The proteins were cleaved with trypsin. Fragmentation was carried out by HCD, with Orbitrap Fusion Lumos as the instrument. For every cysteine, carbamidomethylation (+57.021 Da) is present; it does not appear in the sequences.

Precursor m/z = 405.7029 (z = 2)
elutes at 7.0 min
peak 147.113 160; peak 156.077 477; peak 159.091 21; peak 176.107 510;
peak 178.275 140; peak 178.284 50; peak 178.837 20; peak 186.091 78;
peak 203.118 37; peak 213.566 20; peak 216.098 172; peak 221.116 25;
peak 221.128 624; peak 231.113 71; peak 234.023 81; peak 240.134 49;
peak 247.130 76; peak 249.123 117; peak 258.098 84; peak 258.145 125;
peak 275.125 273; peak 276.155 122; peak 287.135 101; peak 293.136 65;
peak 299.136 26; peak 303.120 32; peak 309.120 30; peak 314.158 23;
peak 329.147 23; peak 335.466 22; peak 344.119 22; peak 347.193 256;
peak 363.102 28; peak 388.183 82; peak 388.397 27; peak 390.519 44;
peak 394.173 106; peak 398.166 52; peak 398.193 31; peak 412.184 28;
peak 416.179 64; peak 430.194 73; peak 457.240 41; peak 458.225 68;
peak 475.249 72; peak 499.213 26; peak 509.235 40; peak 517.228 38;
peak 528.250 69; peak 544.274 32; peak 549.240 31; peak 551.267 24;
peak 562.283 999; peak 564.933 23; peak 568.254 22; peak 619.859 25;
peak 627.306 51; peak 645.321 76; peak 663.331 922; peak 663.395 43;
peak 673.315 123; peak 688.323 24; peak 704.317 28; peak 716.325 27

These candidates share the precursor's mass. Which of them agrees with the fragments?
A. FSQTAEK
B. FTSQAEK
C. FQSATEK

Option B, FTSQAEK.

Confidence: 99%
Assigned peaks:
562.283 → y5
663.331 → y6
221.128 → a2
347.193 → y3
216.098 → int SQ
147.113 → y1
258.145 → y2-H2O
276.155 → y2
249.123 → b2
287.135 → int SQA
388.183 → int TSQA
645.321 → y6-H2O
475.249 → y4
231.113 → b2-H2O
458.225 → y4-NH3
416.179 → int SQAE
457.240 → y4-H2O
544.274 → y5-H2O
329.147 → int QAE